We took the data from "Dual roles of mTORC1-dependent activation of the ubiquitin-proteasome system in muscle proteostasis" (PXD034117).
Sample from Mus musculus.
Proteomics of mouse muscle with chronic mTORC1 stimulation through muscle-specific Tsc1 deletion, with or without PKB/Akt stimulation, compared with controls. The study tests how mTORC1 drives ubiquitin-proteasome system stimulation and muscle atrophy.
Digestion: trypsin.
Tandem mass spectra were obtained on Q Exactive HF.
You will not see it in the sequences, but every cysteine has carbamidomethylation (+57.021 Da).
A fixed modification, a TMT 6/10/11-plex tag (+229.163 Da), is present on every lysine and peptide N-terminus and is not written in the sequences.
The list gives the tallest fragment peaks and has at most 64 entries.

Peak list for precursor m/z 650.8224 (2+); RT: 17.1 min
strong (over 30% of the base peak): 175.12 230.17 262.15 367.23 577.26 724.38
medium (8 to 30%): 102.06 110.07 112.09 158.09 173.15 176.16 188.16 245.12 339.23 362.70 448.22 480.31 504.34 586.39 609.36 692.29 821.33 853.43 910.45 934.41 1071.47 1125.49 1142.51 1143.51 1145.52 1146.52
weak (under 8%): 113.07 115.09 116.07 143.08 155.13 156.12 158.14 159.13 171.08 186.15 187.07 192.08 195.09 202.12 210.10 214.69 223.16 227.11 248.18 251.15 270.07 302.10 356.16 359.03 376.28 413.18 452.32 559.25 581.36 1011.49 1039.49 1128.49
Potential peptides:
1. HIEDEGESR (confidence 0.99)
Mods: only the fixed ones | Chemical formula: C50[13C]4H86N15[15N]O21 | Theoretical neutral mass: 1299.6258 Da | Error: +3.4 ppm | Intensity explained: 71% | Backbone bonds with an ion: 8 of 8 | Neutral mass: 1299.630 Da
Fragment assignments:
y1: 175.12
y2: 262.15
y4: 448.22
y5: 577.26
y6: 692.29
y7: 821.33
y8: 934.41
b1: 367.23
b2: 480.31
b3: 609.36
b4: 724.38
b4++: 362.70
b5: 853.43
b6: 910.45
b7: 1039.49
y1-NH3: 158.09
y2-NH3: 245.12
y5-H2O: 559.25
a1: 339.23
a2: 452.32
a3: 581.36
a7: 1011.49
EG internal: 187.07
DEG internal: 302.10
imm E: 102.06
imm H: 110.07
imm R-NH3: 112.09
cleaved tag: 230.17